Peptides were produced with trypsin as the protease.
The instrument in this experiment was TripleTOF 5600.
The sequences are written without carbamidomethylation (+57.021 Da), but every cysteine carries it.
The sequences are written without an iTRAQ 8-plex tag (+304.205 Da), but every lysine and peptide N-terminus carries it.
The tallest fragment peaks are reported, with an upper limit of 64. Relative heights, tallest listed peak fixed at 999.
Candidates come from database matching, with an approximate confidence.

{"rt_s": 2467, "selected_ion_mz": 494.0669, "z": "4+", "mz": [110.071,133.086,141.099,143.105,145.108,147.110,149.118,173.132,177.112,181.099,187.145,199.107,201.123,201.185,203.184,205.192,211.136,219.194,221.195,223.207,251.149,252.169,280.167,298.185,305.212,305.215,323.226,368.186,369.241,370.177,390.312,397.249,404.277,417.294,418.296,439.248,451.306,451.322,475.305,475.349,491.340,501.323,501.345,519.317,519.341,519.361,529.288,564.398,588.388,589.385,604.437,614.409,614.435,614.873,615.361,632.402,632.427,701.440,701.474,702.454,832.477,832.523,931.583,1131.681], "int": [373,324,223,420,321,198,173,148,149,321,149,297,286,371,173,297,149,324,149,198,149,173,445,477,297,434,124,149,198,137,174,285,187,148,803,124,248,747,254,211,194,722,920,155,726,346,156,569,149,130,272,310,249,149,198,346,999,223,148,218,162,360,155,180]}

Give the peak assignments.
451.322 → y1
564.398 → y2
701.474 → y3
931.583 → y5
1131.681 → y7
614.873 → y8(2+)
519.317 → y11(3+)
418.296 → b1
519.341 → b2
632.427 → b3
614.409 → b3-H2O
491.340 → a2
604.437 → a3
110.071 → imm(H)
305.212 → whole tag

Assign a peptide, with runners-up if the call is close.
LTLLPTVVMHLK (firm, 99%)